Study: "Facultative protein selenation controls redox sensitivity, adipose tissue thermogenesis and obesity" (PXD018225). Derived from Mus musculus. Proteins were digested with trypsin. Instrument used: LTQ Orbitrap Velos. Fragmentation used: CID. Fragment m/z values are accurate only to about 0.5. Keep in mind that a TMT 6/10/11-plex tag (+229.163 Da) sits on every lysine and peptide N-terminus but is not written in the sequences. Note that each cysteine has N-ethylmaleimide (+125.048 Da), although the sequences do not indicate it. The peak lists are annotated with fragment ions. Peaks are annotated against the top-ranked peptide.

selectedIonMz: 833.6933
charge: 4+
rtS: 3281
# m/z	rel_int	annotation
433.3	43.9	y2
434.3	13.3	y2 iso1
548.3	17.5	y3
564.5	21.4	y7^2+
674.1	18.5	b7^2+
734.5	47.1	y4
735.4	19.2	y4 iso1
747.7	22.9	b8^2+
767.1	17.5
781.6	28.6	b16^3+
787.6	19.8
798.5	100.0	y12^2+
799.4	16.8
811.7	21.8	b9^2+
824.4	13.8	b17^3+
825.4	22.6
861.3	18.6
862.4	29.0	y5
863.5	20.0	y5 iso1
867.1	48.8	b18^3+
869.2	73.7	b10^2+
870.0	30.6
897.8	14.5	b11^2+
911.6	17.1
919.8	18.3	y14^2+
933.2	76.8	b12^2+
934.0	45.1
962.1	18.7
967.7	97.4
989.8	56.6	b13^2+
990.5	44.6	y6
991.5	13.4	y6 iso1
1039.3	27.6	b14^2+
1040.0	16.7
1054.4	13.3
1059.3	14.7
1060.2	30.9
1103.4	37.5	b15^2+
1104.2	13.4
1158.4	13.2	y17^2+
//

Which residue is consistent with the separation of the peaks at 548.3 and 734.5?
Between the peaks lies a gap of 186.2, matching tryptophan (W), for which the residue mass is 186.1.

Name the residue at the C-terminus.
K = lysine.

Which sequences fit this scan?
  KTETVCTFQDGALVQHQQWDGK (99%)

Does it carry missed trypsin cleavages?
The peptide has 1, after K1.

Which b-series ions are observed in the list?
b7, b8, b9, b10, b11, b12, b13, b14, b15, b16, b17 and b18.